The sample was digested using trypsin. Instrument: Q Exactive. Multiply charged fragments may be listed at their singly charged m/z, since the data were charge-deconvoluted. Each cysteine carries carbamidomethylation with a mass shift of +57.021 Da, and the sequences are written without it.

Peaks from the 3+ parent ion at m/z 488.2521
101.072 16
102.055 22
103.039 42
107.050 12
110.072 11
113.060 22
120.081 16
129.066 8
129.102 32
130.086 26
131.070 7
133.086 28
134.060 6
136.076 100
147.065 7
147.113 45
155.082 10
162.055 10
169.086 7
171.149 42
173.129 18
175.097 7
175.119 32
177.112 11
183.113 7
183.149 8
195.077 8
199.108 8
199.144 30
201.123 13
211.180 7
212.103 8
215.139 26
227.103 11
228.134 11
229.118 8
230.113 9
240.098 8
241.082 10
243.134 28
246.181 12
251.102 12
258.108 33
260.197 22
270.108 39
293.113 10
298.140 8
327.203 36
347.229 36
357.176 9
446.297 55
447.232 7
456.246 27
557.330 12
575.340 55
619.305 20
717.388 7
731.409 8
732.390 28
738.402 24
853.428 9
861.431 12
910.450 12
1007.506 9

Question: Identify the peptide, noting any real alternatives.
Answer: VVQEPGDYEVSIK (confidence 99%)

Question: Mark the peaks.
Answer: 147.11 -> y1, 260.20 -> y2, 347.23 -> y3, 446.30 -> y4, 575.34 -> y5, 738.40 -> y6, 853.43 -> y7, 910.45 -> y8, 1007.51 -> y9, 199.14 -> b2, 327.20 -> b3, 456.25 -> b4, 129.10 -> y1-H2O, 130.09 -> y1-NH3, 215.14 -> y4-NH3++, 557.33 -> y5-H2O, 171.15 -> a2, 155.08 -> int(PG), 173.13 -> int(SI-CO), 183.11 -> int(SI-H2O), 199.11 -> int(EP-CO), 201.12 -> int(SI), 227.10 -> int(EP), 228.13 -> int(VQ), 229.12 -> int(EV), 230.11 -> int(QE-CO), 240.10 -> int(QE-H2O), 258.11 -> int(QE), 270.11 -> int(PGD), 293.11 -> int(YE), 357.18 -> int(VQE), 101.07 -> imm Q, 102.06 -> imm E, 136.08 -> imm Y

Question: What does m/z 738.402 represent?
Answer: Identity of m/z 738.402: y6 - the last 6 residues (YEVSIK), charge 1+.

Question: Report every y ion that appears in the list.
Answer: y1, y2, y3, y4, y5, y6, y7, y8 and y9.

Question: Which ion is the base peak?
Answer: The signal at m/z 136.076 is annotated imm Y: the immonium ion of tyrosine.

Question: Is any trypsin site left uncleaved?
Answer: None were missed.